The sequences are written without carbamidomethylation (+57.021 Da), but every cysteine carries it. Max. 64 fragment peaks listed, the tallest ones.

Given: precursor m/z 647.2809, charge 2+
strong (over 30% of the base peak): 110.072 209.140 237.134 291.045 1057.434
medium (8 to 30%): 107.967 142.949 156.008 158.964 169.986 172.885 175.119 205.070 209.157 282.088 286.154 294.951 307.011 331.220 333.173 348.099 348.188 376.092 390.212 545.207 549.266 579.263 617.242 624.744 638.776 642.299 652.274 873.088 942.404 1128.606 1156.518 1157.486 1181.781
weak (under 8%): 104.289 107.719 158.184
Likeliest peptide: HVDANDHDQSR 99%
Molecular formula: C50H76N20O21 | Monoisotopic mass: 1292.5494 Da | Mass error: -1.7 ppm | Intensity explained: 48% | Measured neutral mass: 1292.547 Da | Peptide ends: one end was not made by the enzyme | Residues whose order the peaks leave open: A4-D6, H7-D8, Q9-S10
Ions assigned: 1057.434 y9, 209.140 a2, 237.134 b2, 110.072 immonium H, 642.299 y5, 175.119 y1, 942.404 y8, 390.212 y3, 652.274 b6, 1156.518 y10, 638.776 p-17^2

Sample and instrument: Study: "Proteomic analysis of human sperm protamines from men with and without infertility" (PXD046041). The sample was obtained from Homo sapiens. Sample details: material: sperm; extract: acid-extracted protamines, gel bands of protamine 1 and 2. The enzyme used for digestion was trypsin. Instrument = Orbitrap Fusion Lumos.